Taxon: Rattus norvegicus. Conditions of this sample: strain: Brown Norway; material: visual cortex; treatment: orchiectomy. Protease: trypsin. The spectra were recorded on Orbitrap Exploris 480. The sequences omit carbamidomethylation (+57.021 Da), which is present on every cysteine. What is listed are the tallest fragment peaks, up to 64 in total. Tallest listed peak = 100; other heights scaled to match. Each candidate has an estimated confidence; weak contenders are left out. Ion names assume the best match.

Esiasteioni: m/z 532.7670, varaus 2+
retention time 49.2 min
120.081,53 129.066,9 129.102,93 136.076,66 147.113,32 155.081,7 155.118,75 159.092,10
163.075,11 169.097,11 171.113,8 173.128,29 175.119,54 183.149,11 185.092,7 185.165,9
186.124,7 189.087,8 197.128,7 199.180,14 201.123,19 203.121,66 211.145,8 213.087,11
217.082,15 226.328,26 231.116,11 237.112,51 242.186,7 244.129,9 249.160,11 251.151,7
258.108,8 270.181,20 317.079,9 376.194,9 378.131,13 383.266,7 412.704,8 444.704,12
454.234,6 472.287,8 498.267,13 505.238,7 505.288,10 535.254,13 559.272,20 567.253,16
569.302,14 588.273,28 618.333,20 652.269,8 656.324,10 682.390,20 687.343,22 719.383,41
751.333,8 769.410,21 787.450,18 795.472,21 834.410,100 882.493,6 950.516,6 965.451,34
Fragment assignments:
834.41,y7
203.12,a2
175.12,y1
719.38,y6
965.45,y8
618.33,y5
231.12,b2
159.09,W immonium
Likeliest peptide: VMDTSWVAR (high, 90%)
Modified residues: none
Monoisotopic mass: 1063.5121 Da
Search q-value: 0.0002
Measured neutral mass: 1063.519 Da
Order taken from the database: S5-A8